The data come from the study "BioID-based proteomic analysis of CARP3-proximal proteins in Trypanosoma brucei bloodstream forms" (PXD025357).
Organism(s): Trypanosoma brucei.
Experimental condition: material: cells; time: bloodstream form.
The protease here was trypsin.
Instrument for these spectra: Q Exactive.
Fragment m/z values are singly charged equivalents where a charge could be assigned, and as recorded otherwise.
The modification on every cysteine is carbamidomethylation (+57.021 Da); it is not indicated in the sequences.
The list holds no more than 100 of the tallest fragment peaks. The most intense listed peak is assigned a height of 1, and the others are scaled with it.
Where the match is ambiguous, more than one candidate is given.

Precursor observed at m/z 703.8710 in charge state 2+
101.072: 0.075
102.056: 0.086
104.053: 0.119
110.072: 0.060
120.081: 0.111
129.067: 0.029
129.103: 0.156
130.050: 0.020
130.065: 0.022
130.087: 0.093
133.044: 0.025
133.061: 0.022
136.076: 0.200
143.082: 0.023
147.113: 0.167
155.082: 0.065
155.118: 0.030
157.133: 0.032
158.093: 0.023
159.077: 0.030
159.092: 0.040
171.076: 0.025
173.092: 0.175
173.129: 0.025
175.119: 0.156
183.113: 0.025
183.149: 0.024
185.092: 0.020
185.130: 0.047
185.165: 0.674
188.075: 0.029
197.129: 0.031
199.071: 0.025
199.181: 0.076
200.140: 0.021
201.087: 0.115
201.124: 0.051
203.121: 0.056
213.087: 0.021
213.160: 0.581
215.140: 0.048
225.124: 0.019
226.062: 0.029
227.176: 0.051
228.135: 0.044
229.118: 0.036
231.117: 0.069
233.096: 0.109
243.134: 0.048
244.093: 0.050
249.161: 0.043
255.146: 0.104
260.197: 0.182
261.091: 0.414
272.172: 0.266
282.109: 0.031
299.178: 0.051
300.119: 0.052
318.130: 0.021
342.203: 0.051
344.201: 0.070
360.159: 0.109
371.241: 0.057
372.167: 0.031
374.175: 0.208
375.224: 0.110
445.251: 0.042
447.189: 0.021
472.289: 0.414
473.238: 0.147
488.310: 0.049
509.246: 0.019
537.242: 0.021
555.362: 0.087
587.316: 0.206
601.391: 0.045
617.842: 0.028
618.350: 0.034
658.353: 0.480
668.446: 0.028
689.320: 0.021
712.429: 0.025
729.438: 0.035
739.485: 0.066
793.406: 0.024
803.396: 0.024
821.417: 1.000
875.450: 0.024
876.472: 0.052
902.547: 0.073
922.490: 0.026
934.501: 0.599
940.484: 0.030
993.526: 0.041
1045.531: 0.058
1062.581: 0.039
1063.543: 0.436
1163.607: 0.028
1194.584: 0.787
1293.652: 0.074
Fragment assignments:
821.417  y7
1194.584  y10
185.165  a2
934.501  y8
213.160  b2
658.353  y6
1063.543  y9
261.091  internal ME
472.289  y4
272.172  y2
374.175  internal MEL
587.316  y5
136.076  imm Y
175.119  y1
104.053  imm M
233.096  internal ME-CO
360.159  internal VME
255.146  y2-NH3
102.056  imm E
1293.652  y11
344.201  b3
231.117  internal VM
1045.531  y9-H2O
371.241  y3
203.121  internal VM-CO
201.124  internal TV
243.134  internal EL
215.140  internal EL-CO
197.129  internal VP
173.129  internal TV-CO
183.113  internal TV-H2O
158.093  y1-NH3
537.242  internal MELY
225.124  internal EL-H2O
Peptide: IVMELYADTVPR
Confidence in the match: 99%
Not ruled out: none in contention
Calculated monoisotopic mass: 1405.7275 Da; Mass error: -0.1 ppm; Bonds covered: 11 of 11; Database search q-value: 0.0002; Protein: peptidylprolyl isomerase (Tb08.26N11.470, Q581Y2); Precursor neutral mass: 1405.727 Da; Order not shown by the fragments: none